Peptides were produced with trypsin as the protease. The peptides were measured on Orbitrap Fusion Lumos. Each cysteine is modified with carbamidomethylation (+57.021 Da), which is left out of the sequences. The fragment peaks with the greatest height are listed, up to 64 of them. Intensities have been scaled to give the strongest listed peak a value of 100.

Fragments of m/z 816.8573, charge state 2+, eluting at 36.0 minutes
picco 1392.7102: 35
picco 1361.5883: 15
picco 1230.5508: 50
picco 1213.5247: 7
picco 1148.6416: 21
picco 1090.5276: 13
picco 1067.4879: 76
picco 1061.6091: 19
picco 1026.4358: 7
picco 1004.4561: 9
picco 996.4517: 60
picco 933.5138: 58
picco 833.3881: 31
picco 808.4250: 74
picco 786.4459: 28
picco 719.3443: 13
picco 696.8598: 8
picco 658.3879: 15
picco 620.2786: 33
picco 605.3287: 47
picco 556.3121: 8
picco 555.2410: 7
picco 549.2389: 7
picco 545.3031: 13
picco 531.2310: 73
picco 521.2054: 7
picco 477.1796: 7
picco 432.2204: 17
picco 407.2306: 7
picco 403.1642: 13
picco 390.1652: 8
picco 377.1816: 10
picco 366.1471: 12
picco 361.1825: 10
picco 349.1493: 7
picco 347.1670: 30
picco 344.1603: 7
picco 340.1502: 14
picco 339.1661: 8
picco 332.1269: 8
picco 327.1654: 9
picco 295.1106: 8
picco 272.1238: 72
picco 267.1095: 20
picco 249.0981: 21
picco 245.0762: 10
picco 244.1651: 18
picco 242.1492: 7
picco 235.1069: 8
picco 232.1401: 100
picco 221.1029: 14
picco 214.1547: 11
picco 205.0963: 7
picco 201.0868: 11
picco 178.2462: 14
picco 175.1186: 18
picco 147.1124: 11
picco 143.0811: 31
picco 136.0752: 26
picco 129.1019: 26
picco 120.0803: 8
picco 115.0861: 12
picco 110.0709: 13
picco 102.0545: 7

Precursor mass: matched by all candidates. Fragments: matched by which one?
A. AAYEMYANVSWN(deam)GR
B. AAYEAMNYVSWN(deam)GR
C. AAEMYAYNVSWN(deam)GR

AAEMYAYNVSWN(deam)GR, option C.

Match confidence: 99%
Marked peaks: 175.1186 y1+ +R; 232.1401 y2+ +G; 347.1670 y3+ +N(deam); 620.2786 y5+ +SW; 719.3443 y6+ +V; 833.3881 y7+ +N; 996.4517 y8+ +Y; 1067.4879 y9+ +A; 1230.5508 y10+ +Y; 1361.5883 y11+ +M; 143.0811 b2+ +AA; 272.1238 b3+ +E; 403.1642 b4+ +M; 1213.5247 y10-NH3+; 115.0861 a2+; 201.0868 int. AE; 235.1069 int. YA; 295.1106 int. MY; 332.1269 int. AEM; 349.1493 int. AYN; 366.1471 int. MYA; 377.1816 int. YNV; 102.0545 immonium E; 136.0752 immonium Y